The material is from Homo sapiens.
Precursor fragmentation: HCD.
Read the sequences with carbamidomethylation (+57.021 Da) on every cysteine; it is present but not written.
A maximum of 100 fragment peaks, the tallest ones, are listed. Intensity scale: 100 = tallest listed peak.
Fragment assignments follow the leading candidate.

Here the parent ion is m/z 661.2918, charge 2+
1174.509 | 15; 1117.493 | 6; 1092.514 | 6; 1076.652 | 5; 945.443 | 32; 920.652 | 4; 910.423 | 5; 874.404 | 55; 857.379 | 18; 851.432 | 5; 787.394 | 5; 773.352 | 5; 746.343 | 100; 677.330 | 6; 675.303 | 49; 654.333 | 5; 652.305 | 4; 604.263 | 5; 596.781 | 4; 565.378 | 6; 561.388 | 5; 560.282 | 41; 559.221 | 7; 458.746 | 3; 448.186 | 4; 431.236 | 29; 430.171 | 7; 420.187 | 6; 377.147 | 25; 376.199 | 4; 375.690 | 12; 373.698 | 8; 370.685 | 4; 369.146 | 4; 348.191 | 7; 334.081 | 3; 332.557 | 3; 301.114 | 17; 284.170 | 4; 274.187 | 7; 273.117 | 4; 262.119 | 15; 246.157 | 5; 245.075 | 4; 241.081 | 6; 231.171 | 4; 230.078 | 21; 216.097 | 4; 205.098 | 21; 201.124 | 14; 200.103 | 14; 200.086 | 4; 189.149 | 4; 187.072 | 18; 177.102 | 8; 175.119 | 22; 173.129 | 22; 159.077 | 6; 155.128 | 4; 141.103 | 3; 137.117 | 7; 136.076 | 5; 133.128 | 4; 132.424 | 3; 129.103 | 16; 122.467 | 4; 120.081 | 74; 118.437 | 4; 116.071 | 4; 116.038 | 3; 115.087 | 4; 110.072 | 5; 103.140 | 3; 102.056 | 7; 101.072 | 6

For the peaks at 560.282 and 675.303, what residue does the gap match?
Between the peaks lies a gap of 115.021, matching aspartate (D), for which the residue mass is 115.027.

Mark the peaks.
* 175.119 = y1 +R
* 246.157 = y2 +A
* 431.236 = y4 +GQ
* 560.282 = y5 +E
* 675.303 = y6 +D
* 746.343 = y7 +A
* 874.404 = y8 +Q
* 945.443 = y9 +A
* 1117.493 = y11 +GD
* 1174.509 = y12 +G
* 205.098 = b2 +FG
* 262.119 = b3 +G
* 377.147 = b4 +D
* 448.186 = b5 +A
* 857.379 = y8-NH3
* 430.171 = b5-H2O
* 559.221 = b6-NH3
* 177.102 = a2
* 420.187 = a5
* 159.077 = internal-DA-CO
* 187.072 = internal-DA
* 200.103 = internal-AQ
* 230.078 = internal-GGD
* 245.075 = internal-DE
* 301.114 = internal-GGDA
* 101.072 = Imm-Q
* 102.056 = Imm-E
* 120.081 = Imm-F

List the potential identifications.
FGGDAQADEGQAR [high]

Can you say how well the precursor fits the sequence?
Error -0.3 ppm vs. calculated m/z 661.2920.